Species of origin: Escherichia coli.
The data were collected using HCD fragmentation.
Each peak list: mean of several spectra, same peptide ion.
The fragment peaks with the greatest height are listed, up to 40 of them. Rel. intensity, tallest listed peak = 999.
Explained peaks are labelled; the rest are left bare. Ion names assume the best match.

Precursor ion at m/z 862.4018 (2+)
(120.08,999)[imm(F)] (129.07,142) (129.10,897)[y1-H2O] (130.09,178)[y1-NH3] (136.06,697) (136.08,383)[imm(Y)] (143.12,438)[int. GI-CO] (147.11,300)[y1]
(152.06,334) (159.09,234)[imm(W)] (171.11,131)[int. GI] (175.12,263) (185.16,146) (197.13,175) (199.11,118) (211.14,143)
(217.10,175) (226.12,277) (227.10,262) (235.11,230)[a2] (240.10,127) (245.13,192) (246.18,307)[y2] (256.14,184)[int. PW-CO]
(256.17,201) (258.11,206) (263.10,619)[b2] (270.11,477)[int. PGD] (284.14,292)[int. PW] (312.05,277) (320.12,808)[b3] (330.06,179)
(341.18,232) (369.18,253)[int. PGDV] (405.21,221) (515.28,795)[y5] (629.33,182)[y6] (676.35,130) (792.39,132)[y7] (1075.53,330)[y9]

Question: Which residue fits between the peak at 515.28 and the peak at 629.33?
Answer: The match is asparagine (N): gap 114.05, residue mass 114.04.

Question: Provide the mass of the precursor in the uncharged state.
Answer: Evaluating 2 × (m/z − 1.00728) gives 1722.789 Da.

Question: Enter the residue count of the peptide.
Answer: Its length is 15 residues.

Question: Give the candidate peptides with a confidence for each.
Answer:
  FDGITDPWYNPGDVK (confident)

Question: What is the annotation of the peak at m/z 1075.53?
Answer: What appears at m/z 1075.53 is y9, namely the last 9 residues (PWYNPGDVK), charge 1+.